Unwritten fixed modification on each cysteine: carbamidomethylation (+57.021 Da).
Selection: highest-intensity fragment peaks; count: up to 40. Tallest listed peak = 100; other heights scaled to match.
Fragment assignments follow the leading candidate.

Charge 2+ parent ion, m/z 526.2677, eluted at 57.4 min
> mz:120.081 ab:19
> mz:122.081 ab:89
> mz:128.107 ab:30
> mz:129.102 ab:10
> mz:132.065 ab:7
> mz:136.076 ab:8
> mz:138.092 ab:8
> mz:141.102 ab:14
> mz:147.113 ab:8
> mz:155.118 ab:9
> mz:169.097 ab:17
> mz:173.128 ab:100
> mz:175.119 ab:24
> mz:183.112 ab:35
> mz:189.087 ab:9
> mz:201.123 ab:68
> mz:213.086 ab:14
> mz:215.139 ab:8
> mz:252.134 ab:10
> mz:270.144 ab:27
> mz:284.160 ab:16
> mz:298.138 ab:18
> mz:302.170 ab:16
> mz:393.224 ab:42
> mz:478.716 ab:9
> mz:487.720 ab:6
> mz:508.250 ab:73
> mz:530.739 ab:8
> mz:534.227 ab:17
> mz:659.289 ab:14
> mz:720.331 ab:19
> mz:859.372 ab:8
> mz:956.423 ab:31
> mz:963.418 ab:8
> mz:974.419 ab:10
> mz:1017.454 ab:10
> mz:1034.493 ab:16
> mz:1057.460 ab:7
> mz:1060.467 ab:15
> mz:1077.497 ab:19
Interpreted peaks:
y1 +K	147.113
y1-H2O	129.102
a2	201.123
imm. F	120.081
Call: EVEAESFIK
Posterior probability: 60%

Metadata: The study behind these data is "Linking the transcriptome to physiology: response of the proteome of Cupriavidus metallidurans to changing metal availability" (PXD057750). Source organism: Cupriavidus metallidurans CH34. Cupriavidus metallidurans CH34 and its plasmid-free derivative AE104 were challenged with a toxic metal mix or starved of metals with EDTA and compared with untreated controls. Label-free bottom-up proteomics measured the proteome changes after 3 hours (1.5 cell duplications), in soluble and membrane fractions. Conditions of this sample: medium: Tris-buffered mineral salt medium with sodium gluconate. The peptides result from digestion with trypsin. Instrument: Orbitrap Exploris 480 (fragmentation by HCD).